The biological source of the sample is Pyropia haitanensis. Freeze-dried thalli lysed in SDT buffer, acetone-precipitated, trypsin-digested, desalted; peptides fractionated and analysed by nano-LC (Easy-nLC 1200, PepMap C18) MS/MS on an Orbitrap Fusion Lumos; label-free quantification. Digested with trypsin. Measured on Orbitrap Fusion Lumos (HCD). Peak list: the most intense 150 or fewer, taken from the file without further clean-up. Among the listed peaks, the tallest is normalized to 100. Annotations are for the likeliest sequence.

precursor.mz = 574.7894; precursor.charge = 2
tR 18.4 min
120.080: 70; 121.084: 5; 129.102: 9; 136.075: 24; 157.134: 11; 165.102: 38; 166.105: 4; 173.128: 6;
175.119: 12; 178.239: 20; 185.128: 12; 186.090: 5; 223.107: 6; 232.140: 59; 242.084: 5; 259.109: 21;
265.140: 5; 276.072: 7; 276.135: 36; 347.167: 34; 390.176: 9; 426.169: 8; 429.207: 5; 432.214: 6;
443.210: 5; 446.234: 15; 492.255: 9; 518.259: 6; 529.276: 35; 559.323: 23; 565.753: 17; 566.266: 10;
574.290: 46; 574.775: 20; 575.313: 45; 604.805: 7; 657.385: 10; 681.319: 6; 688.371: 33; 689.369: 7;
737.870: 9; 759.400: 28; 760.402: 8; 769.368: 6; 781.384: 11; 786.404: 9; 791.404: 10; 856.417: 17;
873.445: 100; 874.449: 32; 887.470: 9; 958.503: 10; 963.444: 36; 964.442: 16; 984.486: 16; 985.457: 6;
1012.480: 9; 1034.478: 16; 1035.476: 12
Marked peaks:
| m/z | ion |
|---|---|
| 175.119 | y1+ |
| 232.140 | y2+ |
| 347.167 | y3+ |
| 446.234 | y4+ |
| 559.323 | y5+ |
| 688.371 | y6+ |
| 759.400 | y7+ |
| 873.445 | y8+ |
| 276.135 | b2+ |
| 390.176 | b3+ |
| 429.207 | y4-NH3+ |
| 856.417 | y8-NH3+ |
| 984.486 | y9-NH3+ |
| 492.255 | y9-H2O++ |
| 259.109 | b2-NH3+ |
| 443.210 | b4-H2O+ |
| 120.080 | imm F |
| 121.084 | imm F iso1 |
| 689.369 | y6+ iso1 |
| 760.402 | y7+ iso1 |
| 874.449 | y8+ iso1 |
Interpretation: FQNAELVN[+0.9840]GR
Estimated confidence: 0.99
Modifications: deamidation on N8
Elemental formula: C49H77N15O17
Precursor error: +1.8 ppm
Explained intensity: 51%
Bond coverage: 8 of 9
Precursor neutral mass: 1147.564 Da